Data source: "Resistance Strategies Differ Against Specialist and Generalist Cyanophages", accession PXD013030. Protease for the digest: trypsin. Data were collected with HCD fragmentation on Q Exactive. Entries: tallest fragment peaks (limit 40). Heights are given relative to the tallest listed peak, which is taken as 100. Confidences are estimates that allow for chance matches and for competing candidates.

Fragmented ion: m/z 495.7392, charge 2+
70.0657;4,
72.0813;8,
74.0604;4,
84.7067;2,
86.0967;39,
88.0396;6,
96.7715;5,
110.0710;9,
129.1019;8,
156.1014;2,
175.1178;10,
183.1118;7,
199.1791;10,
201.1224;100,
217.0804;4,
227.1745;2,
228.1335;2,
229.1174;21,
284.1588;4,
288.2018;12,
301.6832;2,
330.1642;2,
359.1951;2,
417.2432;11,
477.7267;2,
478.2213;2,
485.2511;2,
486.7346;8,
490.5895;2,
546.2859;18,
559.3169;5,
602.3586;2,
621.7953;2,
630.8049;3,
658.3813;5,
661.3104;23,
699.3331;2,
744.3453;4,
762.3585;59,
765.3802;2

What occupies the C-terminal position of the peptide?
Arginine, written R.

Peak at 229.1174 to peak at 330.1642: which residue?
Here the gap is 101.0468, a match for threonine (T) with its residue mass of 101.0477.

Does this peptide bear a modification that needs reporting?
No, none to report.

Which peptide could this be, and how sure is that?
DLTDEELR
Confidence: 99%

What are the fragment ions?
- 175.1178: y1
- 288.2018: y2
- 417.2432: y3
- 546.2859: y4
- 661.3104: y5
- 762.3585: y6
- 229.1174: b2
- 330.1642: b3
- 744.3453: y6-H2O
- 88.0396: a1
- 201.1224: a2
- 486.7346: precursor-H2O^2
- 217.0804: TD internal
- 74.0604: T immonium
- 86.0967: L/I immonium

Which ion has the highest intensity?
The peak at m/z 201.1224 is the ion a2, which here means the first 2 residues (DL), charge 1+, minus CO.

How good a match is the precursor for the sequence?
Theoretical m/z 495.7406; mass error -2.7 ppm.

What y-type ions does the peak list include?
y1, y2, y3, y4, y5 and y6.

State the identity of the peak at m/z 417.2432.
m/z 417.2432 = y3; the last 3 residues (ELR), charge 1+.